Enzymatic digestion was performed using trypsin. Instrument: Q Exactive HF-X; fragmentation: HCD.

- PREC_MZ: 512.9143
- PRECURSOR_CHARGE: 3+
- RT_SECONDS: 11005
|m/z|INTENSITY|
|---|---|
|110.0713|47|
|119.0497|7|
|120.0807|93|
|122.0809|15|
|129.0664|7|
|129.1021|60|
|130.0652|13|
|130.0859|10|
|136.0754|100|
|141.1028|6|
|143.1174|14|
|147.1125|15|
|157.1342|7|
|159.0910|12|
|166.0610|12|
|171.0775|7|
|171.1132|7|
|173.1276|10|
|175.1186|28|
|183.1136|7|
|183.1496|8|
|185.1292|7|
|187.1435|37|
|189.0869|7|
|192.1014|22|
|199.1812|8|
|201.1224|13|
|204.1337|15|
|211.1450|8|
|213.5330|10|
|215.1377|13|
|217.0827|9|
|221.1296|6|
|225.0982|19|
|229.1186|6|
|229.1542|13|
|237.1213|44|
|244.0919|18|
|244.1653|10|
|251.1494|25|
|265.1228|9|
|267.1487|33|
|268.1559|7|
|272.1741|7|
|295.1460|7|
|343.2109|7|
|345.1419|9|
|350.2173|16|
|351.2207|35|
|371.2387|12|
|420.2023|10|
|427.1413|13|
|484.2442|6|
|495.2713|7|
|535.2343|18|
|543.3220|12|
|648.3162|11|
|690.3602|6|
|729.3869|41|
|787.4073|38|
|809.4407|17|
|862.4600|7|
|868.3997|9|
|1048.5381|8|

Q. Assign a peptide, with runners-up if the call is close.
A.
1. TYSHWTLLDSEGK (99%)

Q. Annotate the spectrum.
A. immonium Y at 136.0754, y1-H2O at 129.1021, immonium H at 110.0713, a2 at 237.1213, y5 at 535.2343, y1 at 147.1125, y2 at 204.1337, immonium W at 159.0910, y6 at 648.3162, y1-NH3 at 130.0859, y4 at 420.2023, b2 at 265.1228, y9 at 1048.5381, y8 at 862.4600